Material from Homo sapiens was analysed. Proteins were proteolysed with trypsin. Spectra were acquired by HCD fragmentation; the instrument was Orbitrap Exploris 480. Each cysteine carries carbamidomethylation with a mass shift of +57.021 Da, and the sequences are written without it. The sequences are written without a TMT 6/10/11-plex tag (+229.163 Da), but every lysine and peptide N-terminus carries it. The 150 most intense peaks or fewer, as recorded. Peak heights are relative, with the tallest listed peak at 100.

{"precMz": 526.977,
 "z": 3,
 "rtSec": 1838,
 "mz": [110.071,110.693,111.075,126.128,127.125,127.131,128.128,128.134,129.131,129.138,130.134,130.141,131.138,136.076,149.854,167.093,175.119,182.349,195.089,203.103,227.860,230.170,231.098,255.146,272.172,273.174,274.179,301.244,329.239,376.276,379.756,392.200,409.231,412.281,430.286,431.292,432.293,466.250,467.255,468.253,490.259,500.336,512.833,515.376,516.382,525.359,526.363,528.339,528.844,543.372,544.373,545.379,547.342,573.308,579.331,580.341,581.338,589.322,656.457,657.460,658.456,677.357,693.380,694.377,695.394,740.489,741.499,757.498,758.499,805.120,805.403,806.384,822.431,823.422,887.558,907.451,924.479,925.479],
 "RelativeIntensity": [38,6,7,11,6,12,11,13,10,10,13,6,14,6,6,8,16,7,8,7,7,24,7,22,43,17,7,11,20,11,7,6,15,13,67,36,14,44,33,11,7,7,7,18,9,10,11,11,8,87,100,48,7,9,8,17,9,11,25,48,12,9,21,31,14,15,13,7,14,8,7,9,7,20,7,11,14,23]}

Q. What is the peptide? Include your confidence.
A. VTLITENLGHPR
Posterior probability: 0.99

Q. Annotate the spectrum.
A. Imm-H at 110.071; Imm-H 13C at 111.075; tag reporter at 126.128; tag reporter at 127.125; tag reporter at 127.131; tag reporter at 128.128; tag reporter at 128.134; tag reporter at 129.131; tag reporter at 129.138; tag reporter at 130.134; tag reporter at 130.141; tag reporter at 131.138; internal-GH-CO at 167.093; y1 at 175.119; internal-GH at 195.089; internal-TE-CO at 203.103; whole tag at 230.170; internal-TE at 231.098; y2-NH3 at 255.146; y2 at 272.172; y2 13C at 273.174; y2 13C2 at 274.179; a1 at 301.244; b1 at 329.239; y3-NH3 at 392.200; y3 at 409.231; b2-H2O at 412.281; b2 at 430.286; b2 13C at 431.292; b2 13C2 at 432.293; y4 at 466.250; a3 at 515.376; a3 13C at 516.382; b3-H2O at 525.359; b3 at 543.372; y5 at 579.331; b4 at 656.457; y6 at 693.380; b5 at 757.498; y7-NH3 at 805.403; y7 at 822.431

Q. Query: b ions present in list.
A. b1, b2, b3, b4 and b5.

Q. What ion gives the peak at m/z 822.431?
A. m/z 822.431 represents y7, namely the last 7 residues (ENLGHPR), charge 1+.